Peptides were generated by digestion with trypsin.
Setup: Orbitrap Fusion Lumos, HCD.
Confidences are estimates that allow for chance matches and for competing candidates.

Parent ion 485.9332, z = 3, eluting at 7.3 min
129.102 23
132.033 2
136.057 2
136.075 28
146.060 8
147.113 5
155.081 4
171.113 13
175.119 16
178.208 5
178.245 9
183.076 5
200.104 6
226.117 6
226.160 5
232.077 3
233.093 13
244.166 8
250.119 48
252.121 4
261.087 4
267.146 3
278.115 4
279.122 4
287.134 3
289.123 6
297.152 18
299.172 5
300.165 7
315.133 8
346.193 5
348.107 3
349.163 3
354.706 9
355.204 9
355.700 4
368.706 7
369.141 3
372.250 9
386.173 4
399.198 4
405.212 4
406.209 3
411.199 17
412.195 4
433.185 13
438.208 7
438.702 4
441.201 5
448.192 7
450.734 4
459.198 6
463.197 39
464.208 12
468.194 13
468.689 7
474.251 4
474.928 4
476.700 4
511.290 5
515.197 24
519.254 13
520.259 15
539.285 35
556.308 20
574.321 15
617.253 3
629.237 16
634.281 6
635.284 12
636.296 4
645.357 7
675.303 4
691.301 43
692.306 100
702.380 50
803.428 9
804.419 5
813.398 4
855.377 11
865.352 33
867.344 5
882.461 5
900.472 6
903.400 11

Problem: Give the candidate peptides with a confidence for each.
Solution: KIEANPTGASDKPK
Confidence: very high, 99%
Alternatives: none

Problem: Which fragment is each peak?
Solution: y7+ (702.380), b5-NH3+ (539.285), y1-H2O+ (129.102), b5+ (556.308), y5+ (574.321), y8+ (803.428), y2+ (244.166), y6+ (645.357), b7-H2O++ (368.706), y9+ (900.472), y1+ (147.113), b9+ (882.461)

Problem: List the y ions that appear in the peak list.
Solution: y1, y2, y5, y6, y7, y8 and y9.

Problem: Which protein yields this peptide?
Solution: Uncharacterized protein (I4F81_003251, A0ACC3BRW9, Pyropia yezoensis), residues 173 to 186.

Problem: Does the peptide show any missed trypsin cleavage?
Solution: n = 1; after K1.